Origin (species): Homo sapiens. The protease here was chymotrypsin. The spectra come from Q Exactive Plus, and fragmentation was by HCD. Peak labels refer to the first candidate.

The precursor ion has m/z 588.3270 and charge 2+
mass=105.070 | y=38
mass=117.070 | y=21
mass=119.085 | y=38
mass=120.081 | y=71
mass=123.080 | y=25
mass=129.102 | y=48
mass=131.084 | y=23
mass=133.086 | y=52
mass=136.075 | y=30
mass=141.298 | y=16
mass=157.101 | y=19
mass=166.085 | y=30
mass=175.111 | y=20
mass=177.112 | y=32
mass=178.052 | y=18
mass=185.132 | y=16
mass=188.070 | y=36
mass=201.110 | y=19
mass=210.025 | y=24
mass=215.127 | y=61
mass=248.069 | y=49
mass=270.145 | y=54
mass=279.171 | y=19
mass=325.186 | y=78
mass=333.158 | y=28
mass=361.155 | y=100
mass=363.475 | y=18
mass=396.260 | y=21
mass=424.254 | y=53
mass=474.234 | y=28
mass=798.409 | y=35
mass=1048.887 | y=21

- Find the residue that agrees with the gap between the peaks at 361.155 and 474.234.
  The residue mass of leucine or isoleucine (L/I) is 113.084, which matches the gap of 113.079.

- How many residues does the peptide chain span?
  The peptide is 10 residues long.

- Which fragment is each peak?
  166.09	y1
279.17	y2
248.07	b2
361.16	b3
474.23	b4
798.41	b7
333.16	a3
325.19	internal-PLN
424.25	internal-PLNV
120.08	imm. F

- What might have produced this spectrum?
    SC(cam)LIPLNVLF	99%

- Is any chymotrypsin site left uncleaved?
  Missed cleavages: 3; C-terminal to L3, L6 and L9.

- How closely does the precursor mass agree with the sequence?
  Error -2.2 ppm vs. calculated m/z 588.3283.

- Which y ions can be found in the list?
  y1 and y2.